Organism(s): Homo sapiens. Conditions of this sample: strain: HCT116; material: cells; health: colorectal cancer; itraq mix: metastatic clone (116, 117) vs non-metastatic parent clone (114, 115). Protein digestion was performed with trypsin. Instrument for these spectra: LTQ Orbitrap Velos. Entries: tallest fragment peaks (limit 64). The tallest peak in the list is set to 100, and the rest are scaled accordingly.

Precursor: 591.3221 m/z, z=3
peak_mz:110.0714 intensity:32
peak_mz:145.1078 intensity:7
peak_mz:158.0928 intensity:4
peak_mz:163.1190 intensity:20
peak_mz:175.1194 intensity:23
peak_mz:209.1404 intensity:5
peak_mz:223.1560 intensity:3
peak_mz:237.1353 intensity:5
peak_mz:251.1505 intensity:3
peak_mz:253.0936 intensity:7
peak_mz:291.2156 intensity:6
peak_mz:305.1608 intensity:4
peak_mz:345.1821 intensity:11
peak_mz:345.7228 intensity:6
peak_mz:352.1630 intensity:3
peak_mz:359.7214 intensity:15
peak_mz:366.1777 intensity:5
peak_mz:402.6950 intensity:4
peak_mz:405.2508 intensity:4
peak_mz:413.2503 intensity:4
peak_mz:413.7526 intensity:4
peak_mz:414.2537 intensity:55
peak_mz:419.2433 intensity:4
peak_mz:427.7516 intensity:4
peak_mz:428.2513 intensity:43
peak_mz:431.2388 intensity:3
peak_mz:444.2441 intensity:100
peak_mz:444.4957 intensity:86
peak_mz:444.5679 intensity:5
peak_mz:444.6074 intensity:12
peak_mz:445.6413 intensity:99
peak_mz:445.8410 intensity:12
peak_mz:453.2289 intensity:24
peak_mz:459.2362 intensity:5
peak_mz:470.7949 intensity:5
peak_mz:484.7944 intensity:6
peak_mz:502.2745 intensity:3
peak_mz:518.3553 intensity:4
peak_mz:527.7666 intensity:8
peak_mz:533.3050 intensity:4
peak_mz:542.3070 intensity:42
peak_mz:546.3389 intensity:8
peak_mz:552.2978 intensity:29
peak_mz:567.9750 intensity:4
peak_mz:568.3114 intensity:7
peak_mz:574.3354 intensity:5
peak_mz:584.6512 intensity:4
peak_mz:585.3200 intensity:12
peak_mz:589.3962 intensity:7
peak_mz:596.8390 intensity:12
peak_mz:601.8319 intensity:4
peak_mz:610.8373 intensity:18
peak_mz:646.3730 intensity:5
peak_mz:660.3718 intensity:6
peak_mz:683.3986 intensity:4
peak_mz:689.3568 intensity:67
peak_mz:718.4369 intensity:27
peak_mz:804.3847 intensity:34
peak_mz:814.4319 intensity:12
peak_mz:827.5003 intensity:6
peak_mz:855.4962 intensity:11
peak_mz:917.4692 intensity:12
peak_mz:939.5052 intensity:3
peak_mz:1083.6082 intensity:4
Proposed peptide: [+144.1021]-TK[+144.1021]AEHLDHVMFR (confidence 99%)
Mods: an iTRAQ 4-plex tag on the N-terminus and an iTRAQ 4-plex tag on K2
Monoisotopic mass: 1770.9443 Da
Precursor mass error: +0.1 ppm
Protein match: Phosphoacetylglucosamine mutase (PGM3, O95394)
Species: Homo sapiens
Order not fixed by the main ion series: T1-K2, M10-F11
Peak identities:
peak_mz:110.0714 intensity:32 label:immonium H
peak_mz:145.1078 intensity:7 label:n/a
peak_mz:158.0928 intensity:4 label:y1-NH3
peak_mz:163.1190 intensity:20 label:n/a
peak_mz:175.1194 intensity:23 label:y1
peak_mz:209.1404 intensity:5 label:int HV-CO
peak_mz:223.1560 intensity:3 label:int HL-CO
peak_mz:237.1353 intensity:5 label:int HV
peak_mz:251.1505 intensity:3 label:int HL
peak_mz:253.0936 intensity:7 label:int DH
peak_mz:291.2156 intensity:6 label:n/a
peak_mz:305.1608 intensity:4 label:y2-NH3
peak_mz:345.1821 intensity:11 label:y5(2+)
peak_mz:345.7228 intensity:6 label:n/a
peak_mz:352.1630 intensity:3 label:int DHV
peak_mz:359.7214 intensity:15 label:b4(2+)
peak_mz:366.1777 intensity:5 label:int HLD
peak_mz:402.6950 intensity:4 label:y6(2+)
peak_mz:405.2508 intensity:4 label:n/a
peak_mz:413.2503 intensity:4 label:n/a
peak_mz:413.7526 intensity:4 label:n/a
peak_mz:414.2537 intensity:55 label:n/a
peak_mz:419.2433 intensity:4 label:b5-H2O(2+)
peak_mz:427.7516 intensity:4 label:n/a
peak_mz:428.2513 intensity:43 label:b5(2+)
peak_mz:431.2388 intensity:3 label:n/a
peak_mz:444.2441 intensity:100 label:n/a
peak_mz:444.4957 intensity:86 label:n/a
peak_mz:444.5679 intensity:5 label:n/a
peak_mz:444.6074 intensity:12 label:n/a
peak_mz:445.6413 intensity:99 label:n/a
peak_mz:445.8410 intensity:12 label:n/a
peak_mz:453.2289 intensity:24 label:y3
peak_mz:459.2362 intensity:5 label:y7(2+)
peak_mz:470.7949 intensity:5 label:n/a
peak_mz:484.7944 intensity:6 label:b6(2+)
peak_mz:502.2745 intensity:3 label:n/a
peak_mz:518.3553 intensity:4 label:b2
peak_mz:527.7666 intensity:8 label:y8(2+)
peak_mz:533.3050 intensity:4 label:b7-H2O(2+)
peak_mz:542.3070 intensity:42 label:b7(2+)
peak_mz:546.3389 intensity:8 label:n/a
peak_mz:552.2978 intensity:29 label:y4
peak_mz:567.9750 intensity:4 label:n/a
peak_mz:568.3114 intensity:7 label:n/a
peak_mz:574.3354 intensity:5 label:n/a
peak_mz:584.6512 intensity:4 label:n/a
peak_mz:585.3200 intensity:12 label:parent-H2O(3+)
peak_mz:589.3962 intensity:7 label:b3
peak_mz:596.8390 intensity:12 label:n/a
peak_mz:601.8319 intensity:4 label:b8-H2O(2+)
peak_mz:610.8373 intensity:18 label:b8(2+)
peak_mz:646.3730 intensity:5 label:n/a
peak_mz:660.3718 intensity:6 label:b9(2+)
peak_mz:683.3986 intensity:4 label:n/a
peak_mz:689.3568 intensity:67 label:y5
peak_mz:718.4369 intensity:27 label:b4
peak_mz:804.3847 intensity:34 label:y6
peak_mz:814.4319 intensity:12 label:n/a
peak_mz:827.5003 intensity:6 label:a5
peak_mz:855.4962 intensity:11 label:b5
peak_mz:917.4692 intensity:12 label:y7
peak_mz:939.5052 intensity:3 label:n/a
peak_mz:1083.6082 intensity:4 label:b7